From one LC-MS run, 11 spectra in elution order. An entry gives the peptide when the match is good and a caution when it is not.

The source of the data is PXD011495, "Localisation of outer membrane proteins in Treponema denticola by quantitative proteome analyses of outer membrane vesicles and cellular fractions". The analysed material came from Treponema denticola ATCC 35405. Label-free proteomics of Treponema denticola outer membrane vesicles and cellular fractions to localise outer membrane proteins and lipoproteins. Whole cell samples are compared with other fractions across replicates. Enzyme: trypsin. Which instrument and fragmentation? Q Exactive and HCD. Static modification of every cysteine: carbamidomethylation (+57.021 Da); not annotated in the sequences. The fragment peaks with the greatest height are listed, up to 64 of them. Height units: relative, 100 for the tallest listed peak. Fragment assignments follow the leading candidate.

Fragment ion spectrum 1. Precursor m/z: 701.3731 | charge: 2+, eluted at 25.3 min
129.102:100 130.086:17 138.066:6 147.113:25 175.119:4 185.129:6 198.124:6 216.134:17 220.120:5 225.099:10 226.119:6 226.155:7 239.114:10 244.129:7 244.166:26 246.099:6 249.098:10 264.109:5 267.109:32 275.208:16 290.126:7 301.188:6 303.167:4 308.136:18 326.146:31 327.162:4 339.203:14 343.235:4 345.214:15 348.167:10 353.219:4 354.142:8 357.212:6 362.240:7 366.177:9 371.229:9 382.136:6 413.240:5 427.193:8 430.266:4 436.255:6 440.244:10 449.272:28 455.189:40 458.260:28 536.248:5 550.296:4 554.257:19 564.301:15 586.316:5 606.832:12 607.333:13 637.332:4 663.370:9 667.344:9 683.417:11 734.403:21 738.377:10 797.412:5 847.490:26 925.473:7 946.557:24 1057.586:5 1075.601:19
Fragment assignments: 147.113 (y1); 275.208 (y2); 362.240 (y3); 449.272 (y4); 564.301 (y5); 663.370 (y6); 734.403 (y7); 847.490 (y8); 946.557 (y9); 1075.601 (y10); 606.832 (y11²⁺); 326.146 (b3); 455.189 (b4); 554.257 (b5); 667.344 (b6); 738.377 (b7); 129.102 (y1-H2O); 130.086 (y1-NH3); 345.214 (y3-NH3); 1057.586 (y10-H2O); 308.136 (b3-H2O); 536.248 (b5-H2O); 427.193 (a4); 185.129 (internal-LA); 198.124 (internal-SK-H2O); 216.134 (internal-SK); 225.099 (internal-SH); 239.114 (internal-HE-CO); 249.098 (internal-HE-H2O); 267.109 (internal-HE); 303.167 (internal-SSK); 348.167 (internal-HEV-H2O); 354.142 (internal-SHE); 366.177 (internal-HEV); 413.240 (internal-EVLA); 607.333 (y11²⁺ isotope)
Assignment: TSHEVLAVDSSKK at M+1, 0.99
Calculated mass: 1399.7307 Da
Explained intensity: 74%
Bond coverage: 11 of 12
Neutral mass: 1400.732 Da (M+1 peak)

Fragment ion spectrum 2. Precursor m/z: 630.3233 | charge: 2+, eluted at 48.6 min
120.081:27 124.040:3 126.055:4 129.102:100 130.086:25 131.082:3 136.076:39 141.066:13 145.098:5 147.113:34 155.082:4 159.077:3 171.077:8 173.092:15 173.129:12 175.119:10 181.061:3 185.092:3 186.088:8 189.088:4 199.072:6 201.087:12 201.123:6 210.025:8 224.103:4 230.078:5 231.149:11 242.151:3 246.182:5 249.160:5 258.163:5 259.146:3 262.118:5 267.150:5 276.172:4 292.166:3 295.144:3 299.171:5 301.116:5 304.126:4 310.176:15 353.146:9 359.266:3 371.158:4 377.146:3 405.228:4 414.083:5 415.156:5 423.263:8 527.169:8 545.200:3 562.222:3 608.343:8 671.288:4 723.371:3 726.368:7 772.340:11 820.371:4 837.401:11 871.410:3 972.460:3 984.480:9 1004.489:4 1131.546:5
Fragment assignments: 147.113 (y1); 310.176 (y2); 423.263 (y3); 608.343 (y5); 723.371 (y6); 984.480 (y8); 1131.546 (y9); 276.172 (b2); 837.401 (b7); 129.102 (y1-H2O); 130.086 (y1-NH3); 292.166 (y2-H2O); 258.163 (b2-H2O); 259.146 (b2-NH3); 405.228 (b3-H2O); 820.371 (b7-NH3); 299.171 (internal-GQL); 301.116 (internal-N(+0.98)GQ); 377.146 (internal-FNN(+0.98)); 415.156 (internal-NN(+0.98)GQ); 120.081 (imm F); 136.076 (imm Y)
Assignment: KFFNN(+0.98)GQLYK, 0.98
Calculated mass: 1258.6346 Da
Mass error: -2.0 ppm
Explained intensity: 57%
Bond coverage: 7 of 9
Neutral mass: 1258.632 Da

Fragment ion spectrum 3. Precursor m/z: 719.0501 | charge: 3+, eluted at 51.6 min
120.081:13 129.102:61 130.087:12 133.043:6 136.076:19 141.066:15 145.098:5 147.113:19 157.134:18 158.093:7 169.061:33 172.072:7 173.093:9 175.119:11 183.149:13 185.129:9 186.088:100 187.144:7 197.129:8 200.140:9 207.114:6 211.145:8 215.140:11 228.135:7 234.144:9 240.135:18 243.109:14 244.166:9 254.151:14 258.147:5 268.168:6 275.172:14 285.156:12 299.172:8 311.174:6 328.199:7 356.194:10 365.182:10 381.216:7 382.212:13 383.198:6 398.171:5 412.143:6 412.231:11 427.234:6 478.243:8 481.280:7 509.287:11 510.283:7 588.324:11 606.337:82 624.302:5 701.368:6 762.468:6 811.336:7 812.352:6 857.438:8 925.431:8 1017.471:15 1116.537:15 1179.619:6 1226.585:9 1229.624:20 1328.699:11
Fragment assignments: 147.113 (y1); 275.172 (y3); 412.231 (y4); 509.287 (y5); 606.337 (y6); 857.438 (y8); 1017.471 (y9); 1116.537 (y10); 1229.624 (y11); 1328.699 (y12); 186.088 (b2); 299.172 (b3); 129.102 (y1-H2O); 130.087 (y1-NH3); 200.140 (y2-H2O); 258.147 (y3-NH3); 169.061 (b2-NH3); 382.212 (b4-H2O); 383.198 (b4-NH3); 158.093 (a2); 145.098 (internal-TA-CO); 172.072 (internal-GN); 173.093 (internal-TA); 187.144 (internal-IT-CO); 197.129 (internal-IT-H2O); 215.140 (internal-IT); 228.135 (internal-NI); 243.109 (internal-AGN); 285.156 (internal-GNL); 356.194 (internal-AGNL); 412.143 (internal-CHN); 133.043 (imm C(cam))
Assignment: ANITAAGNLVLVCHNPPHGAK at M+1, 0.98
Calculated mass: 2153.1164 Da
Explained intensity: 66%
Bond coverage: 12 of 20
Neutral mass: 2154.128 Da (M+1 peak)

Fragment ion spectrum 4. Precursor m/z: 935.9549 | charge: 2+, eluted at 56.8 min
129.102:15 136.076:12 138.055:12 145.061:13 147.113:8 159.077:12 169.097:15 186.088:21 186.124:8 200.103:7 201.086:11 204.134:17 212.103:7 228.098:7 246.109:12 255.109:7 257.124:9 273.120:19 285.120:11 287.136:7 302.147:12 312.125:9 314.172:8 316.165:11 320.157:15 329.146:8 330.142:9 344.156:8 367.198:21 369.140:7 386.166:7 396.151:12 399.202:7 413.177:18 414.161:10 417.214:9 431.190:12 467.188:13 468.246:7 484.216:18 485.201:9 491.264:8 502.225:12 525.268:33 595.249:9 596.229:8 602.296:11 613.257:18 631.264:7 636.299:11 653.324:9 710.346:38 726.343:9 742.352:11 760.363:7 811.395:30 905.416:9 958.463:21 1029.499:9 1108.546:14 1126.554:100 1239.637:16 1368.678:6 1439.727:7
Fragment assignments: 147.113 (y1); 204.134 (y2); 367.198 (y3); 468.246 (y4); 525.268 (y5); 653.324 (y6); 710.346 (y7); 811.395 (y8); 958.463 (y9); 1029.499 (y10); 1126.554 (y11); 1239.637 (y12); 1368.678 (y13); 1439.727 (y14); 159.077 (b2); 246.109 (b3); 431.190 (b5); 502.225 (b6); 631.264 (b7); 129.102 (y1-H2O); 186.124 (y2-H2O); 636.299 (y6-NH3); 1108.546 (y11-H2O); 228.098 (b3-H2O); 285.120 (b4-H2O); 413.177 (b5-H2O); 414.161 (b5-NH3); 484.216 (b6-H2O); 485.201 (b6-NH3); 613.257 (b7-H2O); 726.343 (b8-H2O); 145.061 (internal-GS); 169.097 (internal-PA); 186.088 (internal-GQ); 200.103 (internal-QA); 201.086 (internal-AE); 255.109 (internal-SGQ-H2O); 257.124 (internal-GQA); 273.120 (internal-SGQ); 287.136 (internal-TGQ); 314.172 (internal-AEL); 316.165 (internal-PAF); 329.146 (internal-QAE); 330.142 (internal-GSGQ); 344.156 (internal-SGQA); 386.166 (internal-GQAE); 417.214 (internal-PAFT); 602.296 (internal-PAFTGQ); 136.076 (imm Y)
Assignment: TGSGQAELPAFTGQGTYGK at M+1, 0.99
Calculated mass: 1868.8905 Da
Explained intensity: 83%
Bond coverage: 16 of 18
Neutral mass: 1869.895 Da (M+1 peak)

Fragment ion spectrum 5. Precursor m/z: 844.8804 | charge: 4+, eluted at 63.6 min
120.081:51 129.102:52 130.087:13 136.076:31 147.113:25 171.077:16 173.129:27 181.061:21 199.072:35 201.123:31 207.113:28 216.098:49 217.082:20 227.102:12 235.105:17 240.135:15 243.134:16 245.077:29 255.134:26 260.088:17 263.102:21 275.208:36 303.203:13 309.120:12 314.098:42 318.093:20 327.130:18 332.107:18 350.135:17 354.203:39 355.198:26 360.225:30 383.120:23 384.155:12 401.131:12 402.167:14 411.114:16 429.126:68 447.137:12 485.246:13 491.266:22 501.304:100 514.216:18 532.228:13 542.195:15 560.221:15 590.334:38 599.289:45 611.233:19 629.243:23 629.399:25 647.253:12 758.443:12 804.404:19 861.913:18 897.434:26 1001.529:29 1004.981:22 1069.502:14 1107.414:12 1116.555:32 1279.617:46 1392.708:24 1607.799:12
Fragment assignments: 147.113 (y1); 275.208 (y2); 501.304 (y4); 629.399 (y5); 758.443 (y6); 1001.529 (y8); 1116.555 (y9); 1279.617 (y10); 1392.708 (y11); 1607.799 (y13); 804.404 (y13²⁺); 861.913 (y14²⁺); 897.434 (y15²⁺); 1004.981 (y17²⁺); 1069.502 (y18²⁺); 217.082 (b2); 332.107 (b3); 447.137 (b4); 560.221 (b5); 647.253 (b6); 129.102 (y1-H2O); 130.087 (y1-NH3); 199.072 (b2-H2O); 314.098 (b3-H2O); 429.126 (b4-H2O); 629.243 (b6-H2O); 1107.414 (b10-H2O); 532.228 (a5); 173.129 (internal-LS-CO); 201.123 (internal-LS); 216.098 (internal-SQ); 227.102 (internal-PE); 243.134 (internal-LE); 245.077 (internal-DE); 263.102 (internal-FD); 318.093 (internal-SDD); 350.135 (internal-SFD); 355.198 (internal-EKP); 120.081 (imm F); 136.076 (imm Y)
Assignment: ESDDLSFDESLESQADSQLYDNEEKPEKK at M+1, 0.99
Calculated mass: 3374.4798 Da
Explained intensity: 69%
Bond coverage: 19 of 28
Neutral mass: 3375.492 Da (M+1 peak)

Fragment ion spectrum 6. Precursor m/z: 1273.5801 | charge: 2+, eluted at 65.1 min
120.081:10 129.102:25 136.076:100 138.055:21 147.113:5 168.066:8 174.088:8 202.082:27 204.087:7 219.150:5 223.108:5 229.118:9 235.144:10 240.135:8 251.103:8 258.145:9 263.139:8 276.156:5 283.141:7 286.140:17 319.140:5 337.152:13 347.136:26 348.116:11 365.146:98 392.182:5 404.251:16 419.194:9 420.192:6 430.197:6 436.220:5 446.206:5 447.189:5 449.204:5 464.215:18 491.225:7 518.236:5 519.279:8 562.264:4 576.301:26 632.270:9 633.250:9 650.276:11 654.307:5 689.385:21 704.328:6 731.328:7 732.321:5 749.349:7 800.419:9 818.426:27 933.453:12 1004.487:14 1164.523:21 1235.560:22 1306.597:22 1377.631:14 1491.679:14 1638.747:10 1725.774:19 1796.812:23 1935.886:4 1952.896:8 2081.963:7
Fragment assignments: 147.113 (y1); 276.156 (y2); 404.251 (y3); 519.279 (y4); 576.301 (y5); 689.385 (y6); 818.426 (y7); 933.453 (y8); 1004.487 (y9); 1164.523 (y10); 1235.560 (y11); 1306.597 (y12); 1377.631 (y13); 1491.679 (y14); 1638.747 (y15); 1725.774 (y16); 1796.812 (y17); 1952.896 (y19); 2081.963 (y20); 202.082 (b2); 365.146 (b3); 464.215 (b4); 650.276 (b6); 749.349 (b7); 129.102 (y1-H2O); 258.145 (y2-H2O); 800.419 (y7-H2O); 1935.886 (y19-NH3); 347.136 (b3-H2O); 348.116 (b3-NH3); 446.206 (b4-H2O); 447.189 (b4-NH3); 632.270 (b6-H2O); 633.250 (b6-NH3); 732.321 (b7-NH3); 174.088 (a2); 337.152 (a3); 436.220 (a4); 223.108 (internal-SY-CO); 229.118 (internal-VE); 235.144 (internal-YV-CO); 251.103 (internal-SY); 263.139 (internal-YV); 286.140 (internal-VEG); 392.182 (internal-YVE); 420.192 (internal-ASFN); 430.197 (internal-GDKE); 449.204 (internal-YVEG); 120.081 (imm F); 136.076 (imm Y)
Assignment: NSYVEGVASFNAAACADELGDKEK at M+1, 0.99
Calculated mass: 2544.1438 Da
Explained intensity: 88%
Bond coverage: 22 of 23
Neutral mass: 2545.146 Da (M+1 peak)

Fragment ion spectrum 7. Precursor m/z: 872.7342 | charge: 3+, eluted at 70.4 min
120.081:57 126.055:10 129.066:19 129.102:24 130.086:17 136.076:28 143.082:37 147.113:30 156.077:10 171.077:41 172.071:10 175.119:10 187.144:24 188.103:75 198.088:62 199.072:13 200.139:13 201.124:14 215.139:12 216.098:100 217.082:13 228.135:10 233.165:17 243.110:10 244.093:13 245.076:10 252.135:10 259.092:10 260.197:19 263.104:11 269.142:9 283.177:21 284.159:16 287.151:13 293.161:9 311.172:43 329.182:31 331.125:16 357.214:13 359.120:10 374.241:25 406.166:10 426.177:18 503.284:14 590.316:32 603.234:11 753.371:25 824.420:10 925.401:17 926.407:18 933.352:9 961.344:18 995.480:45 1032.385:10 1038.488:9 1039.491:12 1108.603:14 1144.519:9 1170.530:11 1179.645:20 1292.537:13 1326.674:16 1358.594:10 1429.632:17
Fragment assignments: 147.113 (y1); 260.197 (y2); 374.241 (y3); 503.284 (y4); 590.316 (y5); 824.420 (y7); 995.480 (y9); 1326.674 (y12); 216.098 (b2); 329.182 (b3); 129.102 (y1-H2O); 130.086 (y1-NH3); 357.214 (y3-NH3); 287.151 (y5-NH3²⁺); 198.088 (b2-H2O); 199.072 (b2-NH3); 311.172 (b3-H2O); 188.103 (a2); 172.071 (internal-GN); 187.144 (internal-TL-CO); 200.139 (internal-NI-CO); 215.139 (internal-TL); 217.082 (internal-SE); 228.135 (internal-NI); 243.110 (internal-GNA); 244.093 (internal-EN); 245.076 (internal-DE); 263.104 (internal-FD); 331.125 (internal-SEN); 359.120 (internal-DEN); 120.081 (imm F); 136.076 (imm Y)
Assignment: NTLFDENASCHFAIGNAYSENIK at M+1, 0.95
Calculated mass: 2614.1758 Da
Explained intensity: 63%
Bond coverage: 10 of 22
Neutral mass: 2615.181 Da (M+1 peak)

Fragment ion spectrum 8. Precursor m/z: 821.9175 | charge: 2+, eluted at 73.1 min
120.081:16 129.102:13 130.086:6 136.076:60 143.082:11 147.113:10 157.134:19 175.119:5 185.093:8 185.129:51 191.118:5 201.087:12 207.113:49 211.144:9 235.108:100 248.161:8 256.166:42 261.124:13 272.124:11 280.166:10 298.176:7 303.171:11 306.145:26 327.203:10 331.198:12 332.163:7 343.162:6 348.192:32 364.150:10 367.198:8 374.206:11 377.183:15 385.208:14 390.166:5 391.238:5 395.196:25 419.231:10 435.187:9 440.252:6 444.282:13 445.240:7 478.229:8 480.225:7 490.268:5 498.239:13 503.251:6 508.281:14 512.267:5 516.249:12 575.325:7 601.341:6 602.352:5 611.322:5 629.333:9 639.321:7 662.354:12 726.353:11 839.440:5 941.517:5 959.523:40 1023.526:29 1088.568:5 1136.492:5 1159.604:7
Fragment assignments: 147.113 (y1); 248.161 (y2); 395.196 (y3); 508.281 (y4); 639.321 (y5); 726.353 (y6); 839.440 (y7); 1023.526 (y9); 512.267 (y9²⁺); 235.108 (b2); 348.192 (b3); 419.231 (b4); 490.268 (b5); 129.102 (y1-H2O); 130.086 (y1-NH3); 331.198 (y3-CH4SO); 377.183 (y3-H2O); 444.282 (y4-CH4SO); 575.325 (y5-CH4SO); 662.354 (y6-CH4SO); 959.523 (y9-CH4SO); 1088.568 (y10-CH4SO); 1159.604 (y11-CH4SO); 207.113 (a2); 391.238 (a4); 143.082 (internal-AA); 157.134 (internal-AL-CO); 185.093 (internal-PS); 185.129 (internal-AL); 201.087 (internal-AE); 256.166 (internal-ALA); 272.124 (internal-AAE); 280.166 (internal-PSL-H2O); 298.176 (internal-PSL); 327.203 (internal-ALAA); 332.163 (internal-LSM); 385.208 (internal-LAAE); 516.249 (internal-PSLSM); 629.333 (internal-PSLSMI); 136.076 (imm Y)
Assignment: YALAAEPSLSMIM(+15.99)TK at M+1, 0.99
Calculated mass: 1640.8154 Da
Explained intensity: 78%
Bond coverage: 12 of 14
Neutral mass: 1641.820 Da (M+1 peak)

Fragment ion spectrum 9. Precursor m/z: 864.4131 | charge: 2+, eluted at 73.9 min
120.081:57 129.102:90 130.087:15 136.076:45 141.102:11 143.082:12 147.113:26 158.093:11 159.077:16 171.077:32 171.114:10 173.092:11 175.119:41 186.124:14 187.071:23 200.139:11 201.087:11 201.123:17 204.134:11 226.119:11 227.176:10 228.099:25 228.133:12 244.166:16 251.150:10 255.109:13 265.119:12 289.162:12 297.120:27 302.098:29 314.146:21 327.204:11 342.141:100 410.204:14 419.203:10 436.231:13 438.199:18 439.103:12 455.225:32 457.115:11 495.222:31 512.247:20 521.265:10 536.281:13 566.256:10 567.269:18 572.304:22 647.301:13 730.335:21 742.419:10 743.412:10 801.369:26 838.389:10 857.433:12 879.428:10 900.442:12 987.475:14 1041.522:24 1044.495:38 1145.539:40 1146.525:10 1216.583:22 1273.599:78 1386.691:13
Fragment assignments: 175.119 (y1); 289.162 (y2); 436.231 (y3); 567.269 (y4); 730.335 (y5); 801.369 (y6); 900.442 (y7); 987.475 (y8); 1044.495 (y9); 1145.539 (y10); 1216.583 (y11); 1273.599 (y12); 1386.691 (y13); 171.077 (b2); 228.099 (b3); 342.141 (b4); 455.225 (b5); 512.247 (b6); 158.093 (y1-NH3); 419.203 (y3-NH3); 438.199 (b5-NH3); 495.222 (b6-NH3); 566.256 (b7-NH3); 143.082 (a2); 314.146 (a4); 159.077 (internal-TG); 171.114 (internal-LG); 173.092 (internal-AT); 200.139 (internal-NL-CO); 228.133 (internal-NL); 120.081 (imm F); 136.076 (imm Y)
Assignment: (+26.02)-SGGNLGATGSVAYMFNR, 0.80; or another sequence or form, 0.20
Neutral mass: 1726.812 Da

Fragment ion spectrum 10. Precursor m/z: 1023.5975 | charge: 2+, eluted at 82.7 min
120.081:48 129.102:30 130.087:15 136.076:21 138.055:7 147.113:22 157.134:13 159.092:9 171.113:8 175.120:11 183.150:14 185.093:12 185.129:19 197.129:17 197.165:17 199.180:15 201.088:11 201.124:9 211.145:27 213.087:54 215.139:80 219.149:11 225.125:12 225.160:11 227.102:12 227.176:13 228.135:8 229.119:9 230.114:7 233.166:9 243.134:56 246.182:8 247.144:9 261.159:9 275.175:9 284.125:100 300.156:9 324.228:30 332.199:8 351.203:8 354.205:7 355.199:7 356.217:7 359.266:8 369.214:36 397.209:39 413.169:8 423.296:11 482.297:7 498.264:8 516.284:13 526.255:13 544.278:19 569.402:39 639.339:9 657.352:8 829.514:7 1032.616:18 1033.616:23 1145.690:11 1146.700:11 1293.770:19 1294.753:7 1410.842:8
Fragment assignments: 147.113 (y1); 246.182 (y2); 359.266 (y3); 569.402 (y5); 1032.616 (y10); 1145.690 (y11); 243.134 (b2); 356.217 (b3); 639.339 (b6); 129.102 (y1-H2O); 130.087 (y1-NH3); 225.125 (b2-H2O); 215.139 (a2); 284.125 (internal-PDA); 300.156 (internal-DAI); 324.228 (internal-ILP); 332.199 (internal-AIF); 369.214 (internal-GTPL); 397.209 (internal-LPDA); 423.296 (internal-PLLV); 544.278 (internal-PDAIF); 120.081 (imm F); 1033.616 (y10 isotope); 1146.700 (y11 isotope)
Assignment: EILPDAIFIGFTGTPLLVK at M+2, 0.99
Calculated mass: 2043.1656 Da
Explained intensity: 57%
Bond coverage: 9 of 18
Neutral mass: 2045.180 Da (M+2 peak)

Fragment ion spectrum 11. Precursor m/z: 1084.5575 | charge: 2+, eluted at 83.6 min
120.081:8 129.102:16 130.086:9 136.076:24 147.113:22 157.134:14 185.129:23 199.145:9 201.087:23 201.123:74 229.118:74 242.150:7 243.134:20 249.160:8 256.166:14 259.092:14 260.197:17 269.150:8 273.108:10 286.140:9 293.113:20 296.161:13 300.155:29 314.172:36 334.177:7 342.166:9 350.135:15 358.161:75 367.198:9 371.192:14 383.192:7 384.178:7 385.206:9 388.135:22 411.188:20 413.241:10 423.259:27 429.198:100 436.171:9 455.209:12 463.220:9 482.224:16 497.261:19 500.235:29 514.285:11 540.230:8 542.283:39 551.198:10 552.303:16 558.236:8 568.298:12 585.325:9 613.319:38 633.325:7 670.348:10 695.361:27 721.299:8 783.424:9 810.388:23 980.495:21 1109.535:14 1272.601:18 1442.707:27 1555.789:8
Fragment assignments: 147.113 (y1); 260.197 (y2); 423.259 (y3); 552.303 (y4); 695.361 (y5); 810.388 (y6); 980.495 (y8); 1109.535 (y9); 1272.601 (y10); 1442.707 (y12); 1555.789 (y13); 229.118 (b2); 358.161 (b3); 429.198 (b4); 542.283 (b5); 613.319 (b6); 783.424 (b8); 129.102 (y1-H2O); 130.086 (y1-NH3); 411.188 (b4-H2O); 201.123 (a2); 514.285 (a5); 585.325 (a6); 157.134 (internal-AL-CO); 185.129 (internal-AL); 201.087 (internal-EA); 242.150 (internal-AIG); 243.134 (internal-LE); 256.166 (internal-ALA); 259.092 (internal-DE(+14.02)); 273.108 (internal-E(+14.02)E); 286.140 (internal-GID); 293.113 (internal-YE); 296.161 (internal-LEA-H2O); 300.155 (internal-EGI); 314.172 (internal-LEA); 334.177 (internal-GLY); 350.135 (internal-YEG); 385.206 (internal-EALA); 388.135 (internal-DE(+14.02)E); 436.171 (internal-E(+14.02)EY); 463.220 (internal-GLYE); 551.198 (internal-DE(+14.02)EY); 136.076 (imm Y)
Assignment: DLEALAIGLYEGIDE(+14.02)EYLK, 0.85; or another sequence or form, 0.15
Calculated mass: 2167.0936 Da
Mass error: +3.1 ppm
Explained intensity: 83%
Bond coverage: 16 of 18
Neutral mass: 2167.100 Da